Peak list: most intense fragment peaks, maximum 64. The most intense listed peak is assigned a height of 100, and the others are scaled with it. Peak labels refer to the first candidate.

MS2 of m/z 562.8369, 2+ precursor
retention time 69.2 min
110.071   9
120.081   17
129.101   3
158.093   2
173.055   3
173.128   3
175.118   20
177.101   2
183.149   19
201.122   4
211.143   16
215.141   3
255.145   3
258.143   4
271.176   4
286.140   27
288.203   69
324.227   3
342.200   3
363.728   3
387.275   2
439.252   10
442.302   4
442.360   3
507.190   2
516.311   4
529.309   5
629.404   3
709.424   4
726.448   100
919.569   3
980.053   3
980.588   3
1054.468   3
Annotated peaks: {"158.093": "y1-NH3", "173.055": "b2", "175.118": "y1", "183.149": "IP-CO internal", "211.143": "IP internal", "258.143": "a3", "271.176": "y2-NH3", "286.140": "b3", "288.203": "y2", "324.227": "IIP internal", "342.200": "DII internal", "363.728": "y6²⁺", "439.252": "DIIP internal", "516.311": "y4", "709.424": "y6-NH3", "726.448": "y6"}
ID: GDIIPIIDLR, probability 0.99
PTMs: none
Molecular formula: C51H89N13O15
Calculated mass: 1123.6601 Da
Mass error: -0.8 ppm
Intensity explained: 79%
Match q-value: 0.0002
Measured neutral mass: 1123.659 Da
Residues the ladder does not order: G1-D2, P5-I6, I7-D8

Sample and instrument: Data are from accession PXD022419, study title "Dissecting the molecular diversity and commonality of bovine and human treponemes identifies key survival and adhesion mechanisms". Sample details: material: cell pellet. The protease here was trypsin. Instrument = Q Exactive.